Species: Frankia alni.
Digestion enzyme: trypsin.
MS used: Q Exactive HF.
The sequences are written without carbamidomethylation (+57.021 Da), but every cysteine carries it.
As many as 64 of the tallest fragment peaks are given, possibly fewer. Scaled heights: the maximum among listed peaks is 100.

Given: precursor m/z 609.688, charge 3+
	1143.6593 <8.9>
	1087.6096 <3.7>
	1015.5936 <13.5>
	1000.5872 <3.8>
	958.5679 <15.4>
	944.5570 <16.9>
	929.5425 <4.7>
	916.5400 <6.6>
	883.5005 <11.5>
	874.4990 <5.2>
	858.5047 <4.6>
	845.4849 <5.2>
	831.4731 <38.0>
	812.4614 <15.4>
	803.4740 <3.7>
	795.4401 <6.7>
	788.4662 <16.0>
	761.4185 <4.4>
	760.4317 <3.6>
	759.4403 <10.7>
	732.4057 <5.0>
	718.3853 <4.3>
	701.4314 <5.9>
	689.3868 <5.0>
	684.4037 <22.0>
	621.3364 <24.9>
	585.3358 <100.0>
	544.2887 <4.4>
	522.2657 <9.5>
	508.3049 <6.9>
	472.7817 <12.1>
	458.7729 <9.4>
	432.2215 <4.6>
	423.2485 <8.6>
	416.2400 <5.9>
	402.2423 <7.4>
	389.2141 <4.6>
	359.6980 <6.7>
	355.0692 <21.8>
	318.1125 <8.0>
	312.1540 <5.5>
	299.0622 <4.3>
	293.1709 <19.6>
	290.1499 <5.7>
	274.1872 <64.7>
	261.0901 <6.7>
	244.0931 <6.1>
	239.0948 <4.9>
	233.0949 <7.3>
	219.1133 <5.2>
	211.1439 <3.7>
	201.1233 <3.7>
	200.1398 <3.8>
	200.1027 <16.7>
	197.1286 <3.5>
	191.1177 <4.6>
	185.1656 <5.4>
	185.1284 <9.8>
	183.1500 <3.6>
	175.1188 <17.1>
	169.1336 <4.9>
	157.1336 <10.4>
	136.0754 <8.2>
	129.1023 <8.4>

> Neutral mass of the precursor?
1826.042 Da, from (m/z − 1.00728) × 3.

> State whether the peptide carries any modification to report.
No, there is none to report.

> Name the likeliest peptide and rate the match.
VLGHDVPLLAQVPVDVR
How sure: confident, 99%
Competing matches: -

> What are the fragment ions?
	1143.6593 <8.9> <b11>
	1087.6096 <3.7> <?>
	1015.5936 <13.5> <b10>
	1000.5872 <3.8> <?>
	958.5679 <15.4> <?>
	944.5570 <16.9> <b9>
	929.5425 <4.7> <?>
	916.5400 <6.6> <?>
	883.5005 <11.5> <y8>
	874.4990 <5.2> <?>
	858.5047 <4.6> <?>
	845.4849 <5.2> <?>
	831.4731 <38.0> <b8>
	812.4614 <15.4> <y7>
	803.4740 <3.7> <a8>
	795.4401 <6.7> <y7-NH3>
	788.4662 <16.0> <?>
	761.4185 <4.4> <?>
	760.4317 <3.6> <?>
	759.4403 <10.7> <?>
	732.4057 <5.0> <?>
	718.3853 <4.3> <b7>
	701.4314 <5.9> <?>
	689.3868 <5.0> <?>
	684.4037 <22.0> <y6>
	621.3364 <24.9> <b6>
	585.3358 <100.0> <y5>
	544.2887 <4.4> <?>
	522.2657 <9.5> <b5>
	508.3049 <6.9> <b10²⁺>
	472.7817 <12.1> <b9²⁺>
	458.7729 <9.4> <?>
	432.2215 <4.6> <?>
	423.2485 <8.6> <?>
	416.2400 <5.9> <b8²⁺>
	402.2423 <7.4> <?>
	389.2141 <4.6> <y3>
	359.6980 <6.7> <b7²⁺>
	355.0692 <21.8> <?>
	318.1125 <8.0> <?>
	312.1540 <5.5> <int DVP>
	299.0622 <4.3> <?>
	293.1709 <19.6> <y5²⁺>
	290.1499 <5.7> <?>
	274.1872 <64.7> <y2>
	261.0901 <6.7> <?>
	244.0931 <6.1> <?>
	239.0948 <4.9> <?>
	233.0949 <7.3> <?>
	219.1133 <5.2> <?>
	211.1439 <3.7> <int PL>
	201.1233 <3.7> <?>
	200.1398 <3.8> <?>
	200.1027 <16.7> <int AQ>
	197.1286 <3.5> <int VP>
	191.1177 <4.6> <?>
	185.1656 <5.4> <a2>
	185.1284 <9.8> <int LA>
	183.1500 <3.6> <int PL-CO>
	175.1188 <17.1> <y1>
	169.1336 <4.9> <int VP-CO>
	157.1336 <10.4> <int LA-CO>
	136.0754 <8.2> <?>
	129.1023 <8.4> <?>

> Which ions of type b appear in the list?
b5, b6, b7, b8, b9, b10 and b11.